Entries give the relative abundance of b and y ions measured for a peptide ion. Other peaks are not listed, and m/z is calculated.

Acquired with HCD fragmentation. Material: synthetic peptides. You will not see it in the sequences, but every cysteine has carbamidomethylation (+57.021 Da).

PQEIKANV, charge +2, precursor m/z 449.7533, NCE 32
118.086, 14 "y1" / 226.119, 100 "b2" / 232.129, 23 "y2" / 303.166, 6 "y3" / 334.192, 10 "b6^2+" / 355.161, 73 "b3" / 391.214, 9 "b7^2+" / 401.227, 4 "y7^2+" /
431.261, 58 "y4" / 468.245, 50 "b4" / 544.345, 34 "y5" / 596.340, 11 "b5" / 673.388, 48 "y6" / 781.420, 4 "b7" / 801.446, 32 "y7"

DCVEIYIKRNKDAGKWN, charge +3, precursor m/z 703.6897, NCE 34
133.061, 81 "y1" / 276.065, 100 "b2" / 319.140, 8 "y2" / 375.133, 20 "b3" / 447.235, 6 "y3" / 504.176, 15 "b4" / 504.257, 3 "y4" / 544.783, 3 "y9^2+" /
575.294, 9 "y5" / 589.305, 5 "b9^2+" / 608.831, 5 "y10^2+" / 617.260, 2 "b5" / 646.327, 3 "b10^2+" / 665.373, 10 "y11^2+" / 690.321, 4 "y6" / 710.374, 2 "b11^2+" /
746.905, 21 "y12^2+" / 803.447, 19 "y13^2+" / 867.968, 28 "y14^2+" / 895.965, 7 "b15^2+" / 917.502, 20 "y15^2+" / 932.458, 2 "y8" / 1088.560, 2 "y9" / 1216.655, 3 "y10"

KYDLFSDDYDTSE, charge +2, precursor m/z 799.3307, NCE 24
148.060, 35 "y1" / 235.092, 100 "y2" / 292.166, 4 "b2" / 336.140, 21 "y3" / 407.193, 8 "b3" / 451.167, 8 "y4" / 492.719, 2 "b8^2+" / 520.277, 19 "b4" /
614.230, 3 "y5" / 631.764, 7 "b10^2+" / 667.345, 34 "b5" / 682.288, 28 "b11^2+" / 725.804, 4 "b12^2+" / 729.257, 2 "y6" / 754.377, 9 "b6" / 844.284, 4 "y7" /
869.404, 11 "b7" / 931.316, 9 "y8" / 984.431, 19 "b8" / 1078.385, 4 "y9" / 1147.494, 18 "b9" / 1262.521, 28 "b10" / 1363.569, 23 "b11" / 1450.601, 3 "b12"

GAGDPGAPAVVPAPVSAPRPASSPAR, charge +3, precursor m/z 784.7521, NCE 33
129.066, 4 "b2" / 172.108, 7 "y3^2+" / 175.119, 8 "y1" / 186.087, 3 "b3" / 301.114, 8 "b4" / 343.209, 2 "y3" / 398.167, 5 "b5" / 455.188, 4 "b6" /
505.281, 1 "y10^2+" / 526.226, 35 "b7" / 646.857, 6 "y13^2+" / 682.376, 2 "y14^2+" / 685.363, 4 "y7" / 730.902, 75 "y15^2+" / 780.436, 25 "y16^2+" / 829.970, 11 "y17^2+" /
865.489, 9 "y18^2+" / 914.015, 100 "y19^2+" / 949.534, 4 "y20^2+" / 978.045, 5 "y21^2+" / 1026.571, 7 "y22^2+" / 1460.797, 4 "y15"

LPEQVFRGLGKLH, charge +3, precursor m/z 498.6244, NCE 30
156.077, 46 "y1" / 211.144, 8 "b2" / 269.161, 10 "y2" / 464.280, 10 "y8^2+" / 513.814, 13 "y9^2+" / 577.843, 41 "y10^2+" / 613.356, 13 "b11^2+" / 624.383, 3 "y6" /
642.365, 67 "y11^2+" / 669.898, 3 "b12^2+" / 690.891, 100 "y12^2+" / 1225.705, 8 "b11"

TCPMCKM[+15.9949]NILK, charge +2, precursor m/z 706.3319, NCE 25
147.113, 4 "y1" / 260.197, 6 "y2" / 262.086, 32 "b2" / 359.138, 2 "b3" / 490.179, 2 "b4" / 520.195, 2 "b8^2+" / 575.793, 100 "y9^2+" / 576.737, 3 "b9^2+" /
633.279, 1 "b10^2+" / 650.209, 1 "b5" / 655.808, 7 "y10^2+" / 762.454, 2 "y6" / 778.304, 1 "b6" / 922.485, 6 "y7" / 1053.525, 2 "y8" / 1150.578, 49 "y9" /
1152.467, 4 "b9" / 1265.551, 2 "b10"

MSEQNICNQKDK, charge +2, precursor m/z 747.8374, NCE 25
147.113, 17 "y1" / 219.080, 14 "b2" / 262.140, 35 "y2" / 348.122, 11 "b3" / 390.235, 17 "y3" / 476.181, 21 "b4" / 510.251, 4 "y8^2+" / 518.293, 9 "y4" /
574.280, 42 "y9^2+" / 590.224, 21 "b5" / 632.336, 30 "y5" / 638.801, 69 "y10^2+" / 674.785, 9 "b11^2+" / 682.317, 75 "y11^2+" / 703.308, 27 "b6" / 792.367, 100 "y6" /
863.339, 4 "b7" / 905.451, 38 "y7" / 977.382, 4 "b8" / 1019.494, 63 "y8" / 1105.440, 7 "b9" / 1147.552, 22 "y9" / 1233.535, 8 "b10" / 1276.595, 10 "y10" /
1348.562, 16 "b11" / 1363.627, 6 "y11"

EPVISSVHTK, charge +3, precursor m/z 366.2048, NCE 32
147.113, 9 "y1" / 193.113, 5 "y3^2+" / 242.648, 4 "y4^2+" / 248.160, 22 "y2" / 286.164, 9 "y5^2+" / 329.680, 19 "y6^2+" / 385.219, 43 "y3" / 386.222, 11 "y7^2+" /
484.288, 18 "y4" / 571.320, 33 "y5" / 658.352, 100 "y6" / 771.436, 10 "y7"

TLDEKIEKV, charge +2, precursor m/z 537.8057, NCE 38
118.086, 43 "y1" / 215.139, 65 "b2" / 246.181, 63 "y2" / 330.166, 36 "b3" / 373.226, 4 "y6^2+" / 375.224, 27 "y3" / 430.740, 11 "y7^2+" / 459.209, 12 "b4" /
479.266, 6 "b8^2+" / 488.308, 33 "y4" / 587.304, 17 "b5" / 616.403, 35 "y5" / 700.388, 22 "b6" / 745.445, 32 "y6" / 829.430, 21 "b7" / 860.472, 100 "y7" /
973.556, 11 "y8"

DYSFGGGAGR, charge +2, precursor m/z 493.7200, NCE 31
175.119, 4 "y1" / 232.140, 3 "y2" / 279.098, 31 "b2" / 303.178, 2 "y3" / 311.159, 4 "y7^2+" / 360.199, 5 "y4" / 366.130, 12 "b3" / 417.220, 23 "y5" /
474.242, 100 "y6" / 621.310, 51 "y7" / 708.342, 89 "y8"